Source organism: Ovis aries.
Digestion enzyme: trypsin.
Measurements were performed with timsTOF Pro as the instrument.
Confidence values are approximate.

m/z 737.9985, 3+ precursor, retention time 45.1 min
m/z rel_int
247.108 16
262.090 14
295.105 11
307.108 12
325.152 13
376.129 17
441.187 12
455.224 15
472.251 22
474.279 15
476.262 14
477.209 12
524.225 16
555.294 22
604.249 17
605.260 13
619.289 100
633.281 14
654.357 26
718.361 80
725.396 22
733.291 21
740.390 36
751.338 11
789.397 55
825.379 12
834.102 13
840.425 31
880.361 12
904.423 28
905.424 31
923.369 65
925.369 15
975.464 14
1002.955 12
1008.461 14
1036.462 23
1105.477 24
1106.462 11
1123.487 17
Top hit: [Carbamyl]-FFEHFGDLSNADAVM[Oxidation]NNPK (fair)
What each peak is:
mz,ion
619.289,y5+
718.361,y6+
923.369,b7+
789.397,y7+
840.425,y8-CH4SO+
905.424,y8+ iso1
904.423,y8+
654.357,y6-CH4SO+
1105.477,b9-H2O+
1036.462,b8+
555.294,y5-CH4SO+
472.251,y4+
725.396,y7-CH4SO+
376.129,internal-M[Oxidation]NN
604.249,b4+
1123.487,b9+
455.224,y4-NH3+
1008.461,a8+
975.464,y9+
1002.955,y18-NH3++